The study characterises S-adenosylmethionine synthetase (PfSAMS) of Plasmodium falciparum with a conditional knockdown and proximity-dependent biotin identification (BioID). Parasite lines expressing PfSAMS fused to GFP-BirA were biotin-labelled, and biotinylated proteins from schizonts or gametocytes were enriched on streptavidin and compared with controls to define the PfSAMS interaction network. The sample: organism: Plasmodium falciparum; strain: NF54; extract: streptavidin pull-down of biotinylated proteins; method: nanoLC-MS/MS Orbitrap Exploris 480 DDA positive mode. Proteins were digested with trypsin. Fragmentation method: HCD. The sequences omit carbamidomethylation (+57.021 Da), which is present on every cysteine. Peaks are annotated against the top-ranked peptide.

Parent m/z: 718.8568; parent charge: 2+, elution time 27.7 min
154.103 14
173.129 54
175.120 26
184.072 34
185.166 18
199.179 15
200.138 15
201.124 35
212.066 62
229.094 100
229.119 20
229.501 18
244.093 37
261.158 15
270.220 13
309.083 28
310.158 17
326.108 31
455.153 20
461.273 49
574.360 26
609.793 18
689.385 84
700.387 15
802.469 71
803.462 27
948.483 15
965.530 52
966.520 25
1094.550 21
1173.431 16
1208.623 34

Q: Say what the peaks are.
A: 461.273 is y4; 574.360 is y5 +I; 689.385 is y6 +D; 802.469 is y7 +I; 965.530 is y8 +Y; 1208.623 is y10 +NE; 229.094 is b2 +NN; 212.066 is b2-NH3; 326.108 is b3-NH3; 455.153 is b4-NH3; 173.129 is internal IS-CO; 201.124 is internal IS; 229.119 is internal ID; 244.093 is internal NE

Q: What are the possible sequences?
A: NNNEYIDISNIK [99%]